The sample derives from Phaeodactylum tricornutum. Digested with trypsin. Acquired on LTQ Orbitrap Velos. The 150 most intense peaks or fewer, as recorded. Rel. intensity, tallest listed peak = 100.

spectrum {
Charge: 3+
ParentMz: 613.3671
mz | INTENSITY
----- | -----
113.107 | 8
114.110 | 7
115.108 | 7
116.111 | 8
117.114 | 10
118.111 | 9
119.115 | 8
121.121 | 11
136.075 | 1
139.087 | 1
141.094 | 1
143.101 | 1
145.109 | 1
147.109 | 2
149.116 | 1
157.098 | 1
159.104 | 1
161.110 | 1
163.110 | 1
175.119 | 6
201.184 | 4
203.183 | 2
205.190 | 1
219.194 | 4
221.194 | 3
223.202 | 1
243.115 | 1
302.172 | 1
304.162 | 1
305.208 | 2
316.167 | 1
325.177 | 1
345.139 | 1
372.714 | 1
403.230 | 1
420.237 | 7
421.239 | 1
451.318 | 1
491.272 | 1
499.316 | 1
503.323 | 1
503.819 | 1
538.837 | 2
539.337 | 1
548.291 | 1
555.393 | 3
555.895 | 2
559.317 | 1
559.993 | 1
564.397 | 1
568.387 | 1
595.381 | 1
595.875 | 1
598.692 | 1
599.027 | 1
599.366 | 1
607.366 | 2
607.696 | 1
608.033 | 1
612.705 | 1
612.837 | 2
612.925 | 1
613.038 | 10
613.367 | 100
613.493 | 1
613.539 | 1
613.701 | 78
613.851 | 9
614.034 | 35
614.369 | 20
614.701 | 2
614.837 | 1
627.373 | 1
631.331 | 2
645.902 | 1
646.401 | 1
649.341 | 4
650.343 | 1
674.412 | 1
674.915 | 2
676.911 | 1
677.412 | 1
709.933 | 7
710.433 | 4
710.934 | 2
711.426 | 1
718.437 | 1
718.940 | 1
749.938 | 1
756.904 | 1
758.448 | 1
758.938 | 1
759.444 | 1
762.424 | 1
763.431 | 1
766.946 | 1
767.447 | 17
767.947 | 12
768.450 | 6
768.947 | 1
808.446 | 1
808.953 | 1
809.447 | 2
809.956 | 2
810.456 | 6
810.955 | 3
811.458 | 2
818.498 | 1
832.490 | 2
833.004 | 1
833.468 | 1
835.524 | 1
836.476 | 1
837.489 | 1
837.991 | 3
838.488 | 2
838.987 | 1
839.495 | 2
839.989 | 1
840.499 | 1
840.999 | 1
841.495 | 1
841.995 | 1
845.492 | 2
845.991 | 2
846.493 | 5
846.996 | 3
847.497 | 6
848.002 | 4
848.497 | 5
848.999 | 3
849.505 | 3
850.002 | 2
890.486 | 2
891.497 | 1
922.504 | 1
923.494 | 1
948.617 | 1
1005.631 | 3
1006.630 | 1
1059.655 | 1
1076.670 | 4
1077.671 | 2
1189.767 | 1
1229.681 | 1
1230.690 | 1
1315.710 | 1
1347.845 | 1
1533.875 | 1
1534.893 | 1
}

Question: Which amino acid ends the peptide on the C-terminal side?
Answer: Arginine, i.e. R.

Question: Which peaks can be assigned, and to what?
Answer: 175.119 -> y1, 304.162 -> y2, 403.230 -> y3, 835.524 -> y4, 948.617 -> y5, 1005.631 -> y6, 503.323 -> y6^2+, 1076.670 -> y7, 538.837 -> y7^2+, 1189.767 -> y8, 595.381 -> y8^2+, 645.902 -> y9^2+, 1347.845 -> y10, 674.412 -> y10^2+, 709.933 -> y11^2+, 420.237 -> b1, 491.272 -> b2, 548.291 -> b3, 649.341 -> b4, 762.424 -> b5, 833.468 -> b6, 890.486 -> b7, 718.437 -> b9^2+, 832.490 -> b11^2+, 818.498 -> y4-NH3, 1059.655 -> y7-NH3, 631.331 -> b4-H2O, 607.366 -> precursor-H2O^3+, 613.367 -> precursor^3+, 113.107 -> tag reporter, 114.110 -> tag reporter, 115.108 -> tag reporter, 116.111 -> tag reporter, 117.114 -> tag reporter, 118.111 -> tag reporter, 119.115 -> tag reporter, 121.121 -> tag reporter, 421.239 -> b1 iso1, 539.337 -> y7^2+ iso1, 607.696 -> precursor-H2O^3+ iso1, 608.033 -> precursor-H2O^3+ iso2, 613.701 -> precursor^3+ iso1, 614.034 -> precursor^3+ iso2, 614.369 -> precursor^3+ iso3, 646.401 -> y9^2+ iso1, 650.343 -> b4 iso1, 674.915 -> y10^2+ iso1, 710.433 -> y11^2+ iso1, 710.934 -> y11^2+ iso2, 718.940 -> b9^2+ iso1, 763.431 -> b5 iso1, 891.497 -> b7 iso1, 1006.630 -> y6 iso1, 1077.671 -> y7 iso1

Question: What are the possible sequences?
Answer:
  [iTRAQ8plex]-DAGTIAGLK[iTRAQ8plex]VER - 99%